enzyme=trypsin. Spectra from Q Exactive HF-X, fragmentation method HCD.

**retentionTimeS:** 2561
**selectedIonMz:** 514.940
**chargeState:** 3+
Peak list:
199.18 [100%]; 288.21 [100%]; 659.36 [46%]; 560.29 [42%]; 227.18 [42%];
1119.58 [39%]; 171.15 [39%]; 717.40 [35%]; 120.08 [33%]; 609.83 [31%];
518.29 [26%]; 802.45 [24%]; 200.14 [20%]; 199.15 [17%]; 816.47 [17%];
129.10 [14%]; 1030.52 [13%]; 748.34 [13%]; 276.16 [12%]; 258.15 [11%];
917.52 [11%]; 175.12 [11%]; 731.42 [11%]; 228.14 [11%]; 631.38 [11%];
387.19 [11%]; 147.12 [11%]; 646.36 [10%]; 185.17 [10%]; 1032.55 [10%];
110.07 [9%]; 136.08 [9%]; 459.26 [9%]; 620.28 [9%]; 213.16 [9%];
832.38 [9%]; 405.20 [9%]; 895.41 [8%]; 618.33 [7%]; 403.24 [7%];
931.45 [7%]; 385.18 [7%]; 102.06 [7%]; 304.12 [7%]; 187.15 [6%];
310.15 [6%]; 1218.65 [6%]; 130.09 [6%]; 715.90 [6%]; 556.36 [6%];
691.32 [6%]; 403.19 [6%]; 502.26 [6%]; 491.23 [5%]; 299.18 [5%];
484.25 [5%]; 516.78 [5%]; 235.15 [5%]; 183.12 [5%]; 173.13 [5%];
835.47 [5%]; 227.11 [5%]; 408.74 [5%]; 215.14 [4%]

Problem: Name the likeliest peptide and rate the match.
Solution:
- QELHEAGFIIEEK (99%)

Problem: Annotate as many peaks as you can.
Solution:
102.06: E immonium
110.07: H immonium
120.08: F immonium
129.10: y1-H2O
130.09: y1-NH3
147.12: y1
258.15: y2-H2O
276.16: y2
310.15: b5-H2O 2+
387.19: y3-H2O
405.20: y3
491.23: b4-NH3
518.29: y4
620.28: b5-NH3
631.38: y5
691.32: b6-NH3
748.34: b7-NH3
835.47: y7
895.41: b8-NH3
Likely co-fragmented peptide: IIVVSDTVAKDDLR, 3+, precursor 515.30. Ions: y1 175.12, b2 227.18, y2 288.21, y3 403.24, y5 646.36, y6 717.40, y7 816.47, y8 917.52, y9 1032.55, y10 1119.58, y11 1218.65